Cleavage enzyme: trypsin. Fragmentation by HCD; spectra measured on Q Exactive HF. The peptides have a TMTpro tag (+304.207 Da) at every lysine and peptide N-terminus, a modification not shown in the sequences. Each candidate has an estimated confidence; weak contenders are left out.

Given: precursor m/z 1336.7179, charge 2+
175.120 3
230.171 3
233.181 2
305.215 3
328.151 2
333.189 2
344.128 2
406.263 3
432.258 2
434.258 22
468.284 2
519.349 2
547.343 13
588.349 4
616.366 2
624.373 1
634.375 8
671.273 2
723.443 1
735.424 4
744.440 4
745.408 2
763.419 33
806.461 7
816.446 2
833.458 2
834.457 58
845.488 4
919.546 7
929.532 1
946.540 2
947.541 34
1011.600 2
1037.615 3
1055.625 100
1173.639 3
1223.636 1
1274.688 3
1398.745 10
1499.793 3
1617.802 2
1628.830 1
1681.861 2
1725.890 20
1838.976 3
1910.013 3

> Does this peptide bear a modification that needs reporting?
None to report.

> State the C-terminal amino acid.
Arginine [R].

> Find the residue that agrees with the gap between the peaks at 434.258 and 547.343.
The gap amounts to 113.085; the matching residue is leucine or isoleucine (L/I) at residue mass 113.084.

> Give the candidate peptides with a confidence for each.
* ELSEALPETPMDPITGVGVVASR (very strong)

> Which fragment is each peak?
y11+ 1055.625, b5+ 834.457, b6+ 947.541, b4+ 763.419, b1+ 434.258, y17+ 1725.890, b2+ 547.343, y14+ 1398.745, b3+ 634.375, a6+ 919.546, a5+ 806.461, y9+ 845.488, a4+ 735.424, y6+ 588.349, y8+ 744.440, y11-H2O+ 1037.615, b8+ 1173.639, b9+ 1274.688, y1+ 175.120, y18+ 1838.976, a1+ 406.263, y15+ 1499.793, y19+ 1910.013, whole tag 305.215, b4-H2O+ 745.408, int(PETPMD) 671.273, y3+ 333.189, int(PMD) 344.128, int(PET) 328.151, y4+ 432.258, b3-H2O+ 616.366, a2+ 519.349, int(PITGV) 468.284, b12+ 1617.802, b5-H2O+ 816.446, b6-H2O+ 929.532, y16+ 1628.830

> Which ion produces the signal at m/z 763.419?
For m/z 763.419, the assignment is b4+: the first 4 residues (ELSE), charge 1+.

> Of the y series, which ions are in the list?
y1, y3, y4, y6, y8, y9, y11, y14, y15, y16, y17, y18 and y19.